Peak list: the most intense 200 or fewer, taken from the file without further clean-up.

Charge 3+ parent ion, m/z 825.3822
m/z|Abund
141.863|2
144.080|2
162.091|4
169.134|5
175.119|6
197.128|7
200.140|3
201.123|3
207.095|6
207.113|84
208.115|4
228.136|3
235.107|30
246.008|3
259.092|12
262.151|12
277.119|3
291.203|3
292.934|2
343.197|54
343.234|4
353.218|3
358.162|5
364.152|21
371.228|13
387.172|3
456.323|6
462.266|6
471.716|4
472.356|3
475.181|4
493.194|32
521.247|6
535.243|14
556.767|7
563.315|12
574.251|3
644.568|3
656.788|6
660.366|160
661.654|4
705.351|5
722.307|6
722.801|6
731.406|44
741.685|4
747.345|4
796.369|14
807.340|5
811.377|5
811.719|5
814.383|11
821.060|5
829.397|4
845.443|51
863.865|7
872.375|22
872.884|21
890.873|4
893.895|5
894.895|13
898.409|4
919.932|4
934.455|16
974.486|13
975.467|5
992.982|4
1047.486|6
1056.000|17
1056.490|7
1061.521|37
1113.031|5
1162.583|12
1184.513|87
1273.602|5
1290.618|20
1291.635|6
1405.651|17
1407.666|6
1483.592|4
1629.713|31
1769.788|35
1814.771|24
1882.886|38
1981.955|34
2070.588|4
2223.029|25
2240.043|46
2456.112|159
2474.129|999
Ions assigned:
mz,ion
175.119,y_1
262.151,y_2
462.266,y_4
563.315,y_5
660.366,y_6
731.406,y_7
845.443,y_8
974.486,y_9
1061.521,y_10
1162.583,y_11
1290.618,y_12
722.307,y_13++
1769.788,y_16
1882.886,y_17
1981.955,y_18
1056.000,y_19++
2240.043,y_20
747.345,y_20+++
796.369,y_21+++
235.107,b_2
364.152,b_3
493.194,b_4
705.351,b_6
1184.513,b_10
1629.713,b_14
1814.771,b_16
1273.602,y_12-NH3
1047.486,y_19-NH3++
2223.029,y_20-NH3
475.181,b_4-H2O
574.251,b_5-H2O
207.113,a_2
2474.129,p
358.162,int(EEV)
208.115,a_2 isotope
Top hit: SFEEVINLVDQTSENAPTTVSR and a calcium ion in place of two protons (+37.947 Da), position not fixed by the fragments 0.90
Observed mass: 2473.125 Da

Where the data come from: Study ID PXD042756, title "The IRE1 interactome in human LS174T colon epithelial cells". organism=Homo sapiens. Sample details: strain: LS174T; material: colon epithelial cell line. For digestion, trypsin was used. MS/MS acquired on Q Exactive. The software merged each recognised isotope cluster into one peak at charge 1.